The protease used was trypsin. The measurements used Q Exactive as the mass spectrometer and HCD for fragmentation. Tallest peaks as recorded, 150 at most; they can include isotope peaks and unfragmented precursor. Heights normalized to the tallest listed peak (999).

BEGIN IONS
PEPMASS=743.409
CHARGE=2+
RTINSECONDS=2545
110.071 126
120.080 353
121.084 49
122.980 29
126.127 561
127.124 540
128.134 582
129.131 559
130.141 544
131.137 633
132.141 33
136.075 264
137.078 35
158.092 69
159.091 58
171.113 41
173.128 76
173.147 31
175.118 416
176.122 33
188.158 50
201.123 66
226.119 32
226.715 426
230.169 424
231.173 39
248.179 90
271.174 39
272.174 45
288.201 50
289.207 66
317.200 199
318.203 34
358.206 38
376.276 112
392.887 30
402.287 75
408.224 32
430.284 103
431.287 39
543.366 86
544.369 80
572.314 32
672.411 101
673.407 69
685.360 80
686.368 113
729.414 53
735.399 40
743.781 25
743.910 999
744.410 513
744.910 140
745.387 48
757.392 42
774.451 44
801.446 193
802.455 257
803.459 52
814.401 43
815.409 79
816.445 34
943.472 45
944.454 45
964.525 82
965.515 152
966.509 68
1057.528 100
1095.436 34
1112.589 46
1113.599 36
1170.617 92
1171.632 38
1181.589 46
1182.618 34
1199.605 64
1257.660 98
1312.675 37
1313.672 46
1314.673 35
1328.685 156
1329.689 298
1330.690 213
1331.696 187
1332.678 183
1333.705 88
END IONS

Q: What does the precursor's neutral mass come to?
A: From (m/z − 1.00728) × 2 we get 1484.803 Da.

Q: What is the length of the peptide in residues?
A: Residue count: 10.

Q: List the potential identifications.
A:
* [TMT6plex]-SLLEEYFSIR (near certain)

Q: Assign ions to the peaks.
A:
120.080 → immonium F
121.084 → immonium F 13C
126.127 → tag reporter
127.124 → tag reporter
128.134 → tag reporter
129.131 → tag reporter
130.141 → tag reporter
131.137 → tag reporter
132.141 → tag reporter 13C
136.075 → immonium Y
137.078 → immonium Y 13C
158.092 → y1-NH3+
175.118 → y1+
176.122 → y1+ 13C
230.169 → cleaved tag
231.173 → cleaved tag 13C
271.174 → y2-NH3+
288.201 → y2+
289.207 → a1+
317.200 → b1+
318.203 → b1+ 13C
358.206 → y3-NH3+
402.287 → a2+
430.284 → b2+
431.287 → b2+ 13C
543.366 → b3+
672.411 → b4+
673.407 → b4+ 13C
685.360 → y5+
801.446 → b5+
814.401 → y6+
964.525 → b6+

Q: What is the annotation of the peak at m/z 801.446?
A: The signal at m/z 801.446 corresponds to b5+, namely the first 5 residues (SLLEE), charge 1+.

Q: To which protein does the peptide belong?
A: Eukaryotic translation initiation factor isoform 4G-2 (EIF(ISO)4G2, O82233), residues 589 to 598; number of other genes with the same peptide: 2.

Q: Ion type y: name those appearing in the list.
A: y1, y2, y5 and y6.

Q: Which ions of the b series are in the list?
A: b1, b2, b3, b4, b5 and b6.